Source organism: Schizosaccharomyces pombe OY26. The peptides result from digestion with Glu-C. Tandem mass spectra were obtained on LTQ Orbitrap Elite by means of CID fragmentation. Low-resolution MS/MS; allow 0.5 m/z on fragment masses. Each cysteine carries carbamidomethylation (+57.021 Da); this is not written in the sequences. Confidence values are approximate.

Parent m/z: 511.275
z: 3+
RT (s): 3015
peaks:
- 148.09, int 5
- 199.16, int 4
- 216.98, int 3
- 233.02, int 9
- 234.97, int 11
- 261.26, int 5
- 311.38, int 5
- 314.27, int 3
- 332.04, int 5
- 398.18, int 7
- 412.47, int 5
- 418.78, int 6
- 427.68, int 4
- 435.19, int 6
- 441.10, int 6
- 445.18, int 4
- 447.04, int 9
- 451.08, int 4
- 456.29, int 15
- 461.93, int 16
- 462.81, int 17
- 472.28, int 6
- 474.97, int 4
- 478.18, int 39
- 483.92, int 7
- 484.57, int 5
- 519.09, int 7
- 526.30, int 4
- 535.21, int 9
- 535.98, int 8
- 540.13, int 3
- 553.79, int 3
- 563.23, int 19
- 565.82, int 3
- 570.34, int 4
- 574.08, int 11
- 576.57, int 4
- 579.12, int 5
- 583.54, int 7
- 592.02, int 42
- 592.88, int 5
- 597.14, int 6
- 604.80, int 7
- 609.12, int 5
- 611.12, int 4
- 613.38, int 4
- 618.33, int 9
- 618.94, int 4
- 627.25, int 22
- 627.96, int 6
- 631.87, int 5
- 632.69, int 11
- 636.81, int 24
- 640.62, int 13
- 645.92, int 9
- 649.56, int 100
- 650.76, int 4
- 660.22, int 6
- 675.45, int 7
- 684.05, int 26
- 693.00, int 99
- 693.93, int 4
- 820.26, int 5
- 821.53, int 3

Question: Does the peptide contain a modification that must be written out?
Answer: Modifications to report: none.

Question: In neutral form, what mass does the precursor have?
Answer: The m/z less the proton mass (1.00728), all multiplied by 3, is 1530.803 Da.

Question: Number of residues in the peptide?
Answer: It has 13 residues.

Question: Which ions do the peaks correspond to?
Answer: y1 148.09 | y2 234.97 | y8++ 447.04 | y11++ 636.81 | b3 398.18 | b7++ 435.19 | b9++ 535.21 | b10++ 592.02 | b11++ 649.56 | y2-H2O 216.98 | y11-H2O++ 627.25 | a2 233.02 | b12-H2O++ or y12-H2O++ 684.05 | y12++ or b12++ 693.00

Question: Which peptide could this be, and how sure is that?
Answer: FLHKNTKSLLDSE
Posterior probability: 99%

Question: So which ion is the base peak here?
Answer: m/z 649.56 is due to b11++, that is, the first 11 residues (FLHKNTKSLLD), charge 2+.

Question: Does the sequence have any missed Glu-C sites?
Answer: None.

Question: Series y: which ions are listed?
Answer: y1, y2, y8 and y11.

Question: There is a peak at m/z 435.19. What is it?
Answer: The peak at m/z 435.19 is the ion b7++, which here means the first 7 residues (FLHKNTK), charge 2+.